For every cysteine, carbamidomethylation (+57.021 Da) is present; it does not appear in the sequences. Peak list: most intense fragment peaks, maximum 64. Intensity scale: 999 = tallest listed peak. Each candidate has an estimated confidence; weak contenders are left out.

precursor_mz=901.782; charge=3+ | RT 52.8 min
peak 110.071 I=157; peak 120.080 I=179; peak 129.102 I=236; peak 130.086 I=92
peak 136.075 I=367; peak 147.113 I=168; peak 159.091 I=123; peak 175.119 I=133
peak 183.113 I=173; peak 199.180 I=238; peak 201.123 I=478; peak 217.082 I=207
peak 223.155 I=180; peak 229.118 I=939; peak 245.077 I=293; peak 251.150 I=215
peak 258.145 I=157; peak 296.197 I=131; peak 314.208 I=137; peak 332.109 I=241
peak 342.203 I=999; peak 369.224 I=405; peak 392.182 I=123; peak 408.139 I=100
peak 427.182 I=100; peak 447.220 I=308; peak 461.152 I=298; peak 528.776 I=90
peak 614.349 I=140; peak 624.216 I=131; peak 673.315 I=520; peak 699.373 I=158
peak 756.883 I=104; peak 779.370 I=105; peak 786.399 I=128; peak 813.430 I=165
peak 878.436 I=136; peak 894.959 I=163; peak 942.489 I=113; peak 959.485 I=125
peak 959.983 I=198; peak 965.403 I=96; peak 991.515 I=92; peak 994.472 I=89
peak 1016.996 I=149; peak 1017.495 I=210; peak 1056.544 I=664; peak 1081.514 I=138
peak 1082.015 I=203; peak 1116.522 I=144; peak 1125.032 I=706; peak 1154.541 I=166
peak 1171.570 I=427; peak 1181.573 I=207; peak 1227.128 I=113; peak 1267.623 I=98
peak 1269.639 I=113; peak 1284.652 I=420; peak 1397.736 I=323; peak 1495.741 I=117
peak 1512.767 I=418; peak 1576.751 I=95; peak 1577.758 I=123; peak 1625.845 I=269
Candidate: LDLLSEDEYLDILDNRLPEGNEK (confidence 99%)
Calculated monoisotopic mass: 2702.3287 Da
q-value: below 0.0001
Source protein: DNA-directed RNA polymerase subunit beta' (rpoC, A0A2G9IHY2)
Fragment assignments:
y1-H2O: 129.102
y1-NH3: 130.086
imm(Y): 136.075
y1: 147.113
a2: 201.123
internal-SE: 217.082
b2: 229.118
internal-ED: 245.077
y2-H2O: 258.145
a3: 314.208
internal-SED: 332.109
b3: 342.203
internal-YLD: 392.182
internal-DEY: 408.139
y4: 447.220
internal-SEDE: 461.152
y9^2: 528.776
y6: 673.315
y12^2: 699.373
y13^2: 756.883
y14^2: 813.430
y15^2: 894.959
y17^2: 1016.996
y17^2 13C: 1017.495
y9: 1056.544
y18^2: 1081.514
y18^2 13C: 1082.015
y19-NH3^2: 1116.522
y19^2: 1125.032
y10-NH3: 1154.541
y10: 1171.570
y20^2: 1181.573
y11-NH3: 1267.623
y11: 1284.652
y12: 1397.736
y13-NH3: 1495.741
y13: 1512.767
y14: 1625.845

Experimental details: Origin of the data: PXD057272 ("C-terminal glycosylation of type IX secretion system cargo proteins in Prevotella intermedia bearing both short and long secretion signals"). Taxonomy: Prevotella intermedia ATCC 25611 = DSM 20706. Recorded for this sample: strain: ATCC 25611; medium: brain-heart infusion and tryptic soy broth with hemin, vitamin K and cysteine; time: 24 h growth. For digestion, trypsin was used. The measurements were made on Orbitrap Fusion Lumos.